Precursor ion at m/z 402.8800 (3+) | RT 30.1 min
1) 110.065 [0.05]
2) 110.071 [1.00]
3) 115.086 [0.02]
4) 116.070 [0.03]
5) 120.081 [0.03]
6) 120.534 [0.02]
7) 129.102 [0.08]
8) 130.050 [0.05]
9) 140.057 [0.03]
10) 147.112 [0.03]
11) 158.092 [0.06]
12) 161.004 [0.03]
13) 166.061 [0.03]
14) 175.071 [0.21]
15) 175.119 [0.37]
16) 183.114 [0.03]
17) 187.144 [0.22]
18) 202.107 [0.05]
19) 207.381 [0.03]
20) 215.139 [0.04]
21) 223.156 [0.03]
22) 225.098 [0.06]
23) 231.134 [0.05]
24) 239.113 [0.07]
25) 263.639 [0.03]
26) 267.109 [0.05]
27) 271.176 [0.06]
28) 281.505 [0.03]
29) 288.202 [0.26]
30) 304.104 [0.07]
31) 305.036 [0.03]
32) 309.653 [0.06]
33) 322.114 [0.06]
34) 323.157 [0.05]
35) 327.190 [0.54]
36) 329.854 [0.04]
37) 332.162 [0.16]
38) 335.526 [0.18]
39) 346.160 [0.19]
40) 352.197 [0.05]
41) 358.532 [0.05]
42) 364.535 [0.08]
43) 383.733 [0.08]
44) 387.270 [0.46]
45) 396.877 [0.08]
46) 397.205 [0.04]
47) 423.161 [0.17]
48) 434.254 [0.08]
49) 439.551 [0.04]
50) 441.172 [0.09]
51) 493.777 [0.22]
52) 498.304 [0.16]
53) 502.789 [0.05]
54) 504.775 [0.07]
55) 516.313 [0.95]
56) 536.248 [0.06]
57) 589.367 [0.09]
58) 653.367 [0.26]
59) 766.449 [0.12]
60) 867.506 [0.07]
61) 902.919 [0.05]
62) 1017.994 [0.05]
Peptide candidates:
1. DSHTLHEVLR: 99%
Modifications: none; Elemental formula: C51H83N17O17; Error: +2.4 ppm; Neutral mass: 1205.618 Da
Ions assigned:
110.071  imm H
158.092  y1-NH3
175.071  a2
175.119  y1
187.144  internal TL-CO
215.139  internal TL
225.098  internal SH
239.113  internal HT
267.109  internal HE
271.176  y2-NH3
288.202  y2
322.114  b3-H2O
327.190  y5²⁺
335.526  y8³⁺
346.160  b6²⁺
352.197  internal HTL
364.535  y9³⁺
383.733  y6²⁺
387.270  y3
396.877  prec-H2O³⁺
397.205  prec-NH3³⁺
423.161  b4-H2O
434.254  y7²⁺
441.172  b4
493.777  y8-H2O²⁺
498.304  y4-H2O
502.789  y8²⁺
516.313  y4
536.248  b5-H2O
653.367  y5
766.449  y6
867.506  y7

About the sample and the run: Sample origin: Homo sapiens. enzyme=trypsin. Ion dissociation was performed by HCD.